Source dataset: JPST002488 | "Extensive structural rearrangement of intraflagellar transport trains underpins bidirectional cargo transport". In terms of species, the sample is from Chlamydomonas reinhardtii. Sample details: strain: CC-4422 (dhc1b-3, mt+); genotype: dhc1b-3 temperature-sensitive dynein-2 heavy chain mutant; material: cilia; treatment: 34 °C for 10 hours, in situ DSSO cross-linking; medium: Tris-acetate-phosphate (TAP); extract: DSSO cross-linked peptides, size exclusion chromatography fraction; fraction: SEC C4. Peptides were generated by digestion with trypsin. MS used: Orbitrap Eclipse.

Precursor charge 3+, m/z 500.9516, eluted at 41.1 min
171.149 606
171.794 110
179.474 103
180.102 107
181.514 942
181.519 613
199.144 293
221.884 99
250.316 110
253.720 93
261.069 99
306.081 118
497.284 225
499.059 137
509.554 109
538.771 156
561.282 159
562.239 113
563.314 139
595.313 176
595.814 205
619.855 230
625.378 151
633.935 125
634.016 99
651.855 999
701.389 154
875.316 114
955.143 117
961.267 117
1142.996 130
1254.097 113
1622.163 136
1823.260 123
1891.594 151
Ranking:
1) VVLLC[Carbamidomethyl]NLKPAAM[Oxidation]R (good)
Modifications: carbamidomethylation on C5 and oxidation on M12
Error: +0.9 ppm
Intensity explained: 47%
Bonds covered: 5 of 12
Species: Chlamydomonas reinhardtii
Measured neutral mass: 1499.833 Da
Explained peaks: a2 = 171.149, b2 = 199.144, y5-CH4SO = 497.284, y9^2 = 538.771, y5 = 561.282, y10-CH4SO^2 = 563.314, y10^2 = 595.313, y10^2+i = 595.814, y11-CH4SO^2 = 619.855, y6-CH4SO = 625.378, y11^2 = 651.855, y12^2 = 701.389